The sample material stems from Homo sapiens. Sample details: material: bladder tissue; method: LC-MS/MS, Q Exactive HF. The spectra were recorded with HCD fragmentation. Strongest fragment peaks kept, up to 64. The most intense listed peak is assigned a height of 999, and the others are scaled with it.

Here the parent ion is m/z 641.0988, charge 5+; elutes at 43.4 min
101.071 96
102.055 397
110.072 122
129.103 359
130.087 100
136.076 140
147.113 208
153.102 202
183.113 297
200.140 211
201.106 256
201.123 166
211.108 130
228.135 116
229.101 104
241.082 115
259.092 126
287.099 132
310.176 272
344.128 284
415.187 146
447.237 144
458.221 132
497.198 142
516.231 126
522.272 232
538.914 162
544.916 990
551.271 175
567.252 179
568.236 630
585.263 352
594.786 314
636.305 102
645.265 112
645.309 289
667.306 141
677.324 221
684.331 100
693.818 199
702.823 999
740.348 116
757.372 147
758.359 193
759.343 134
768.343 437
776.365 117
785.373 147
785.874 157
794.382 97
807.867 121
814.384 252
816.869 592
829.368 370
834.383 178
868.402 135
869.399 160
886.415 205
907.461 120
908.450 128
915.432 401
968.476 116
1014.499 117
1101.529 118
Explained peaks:
y1 147.11
y2 310.18
y3 447.24
y5 677.32
y6 814.38
y7 915.43
y7++ 458.22
y8 1014.50
y9 1101.53
y9++ 551.27
y10++ 594.79
y11++ 645.31
y12++ 702.82
y13++ 768.34
y14++ 816.87
y14+++ 544.92
b2 228.14
b6 585.26
b7 684.33
b14++ 785.37
y1-H2O 129.10
y1-NH3 130.09
y11-H2O++ 636.31
y12-H2O++ 693.82
y13-H2O++ 759.34
y14-H2O++ 807.87
b2-NH3 211.11
b5-NH3 497.20
b6-H2O 567.25
b6-NH3 568.24
b7-NH3 667.31
b8-H2O 794.38
b9-H2O 907.46
b9-NH3 908.45
b14-H2O++ 776.37
a1 101.07
a2 200.14
internal VT-H2O 183.11
internal PM-CO 201.11
internal VT 201.12
internal PM 229.10
internal EE-H2O 241.08
internal EE 259.09
internal N(deam)GN 287.10
internal PMD 344.13
internal KEEE 516.23
immonium E 102.06
immonium H 110.07
immonium Y 136.08
b14++ 13C 785.87
Proposed peptides:
* QVN(deam)GNAVQLKEEEEPMDTSSVTHTEHYK | highly likely
* QVNGN(deam)AVQLKEEEEPMDTSSVTHTEHYK | less likely
PTMs: deamidation on N3 | Theoretical neutral mass: 3200.4568 Da | Precursor error: +0.3 ppm | Bonds covered: 16 of 27 | Protein match: Heterogeneous nuclear ribonucleoprotein R (HNRNPR, O43390) | Residues: 4-31 | Taxon: Homo sapiens | Order taken from the database: Q1-V2, N3-A6, Q8-E14, T24-E25